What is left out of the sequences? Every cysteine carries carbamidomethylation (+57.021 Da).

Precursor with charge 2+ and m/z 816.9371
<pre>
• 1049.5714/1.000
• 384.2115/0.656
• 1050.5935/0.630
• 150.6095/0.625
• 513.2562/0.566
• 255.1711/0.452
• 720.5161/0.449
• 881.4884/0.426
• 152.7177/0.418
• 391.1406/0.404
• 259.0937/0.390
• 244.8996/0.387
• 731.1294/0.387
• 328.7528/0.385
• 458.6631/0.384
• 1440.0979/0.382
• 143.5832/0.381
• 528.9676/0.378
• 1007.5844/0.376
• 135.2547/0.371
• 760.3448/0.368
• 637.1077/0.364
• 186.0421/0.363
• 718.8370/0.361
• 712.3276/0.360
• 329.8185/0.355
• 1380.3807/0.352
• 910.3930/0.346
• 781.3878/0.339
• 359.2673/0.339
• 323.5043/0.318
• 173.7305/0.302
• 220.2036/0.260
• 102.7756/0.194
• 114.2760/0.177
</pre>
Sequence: (fo)-IIEEAPAPGINPEVR, weak
Labelled peaks: y10 1049.57, b3 384.21, b4 513.26, b2 255.17, y8 881.49

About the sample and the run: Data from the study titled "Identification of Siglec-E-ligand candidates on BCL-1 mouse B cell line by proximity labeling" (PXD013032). Sampled organism(s): Mus musculus. Experimental condition: strain: BCL-1; material: B cell line cells; treatment: Siglec-E-Fc bait; extract: streptavidin-enriched biotinylated proteins; fraction: gel area 5. The protein sample was treated with trypsin for digestion. The spectra come from Orbitrap Fusion, and fragmentation was by HCD.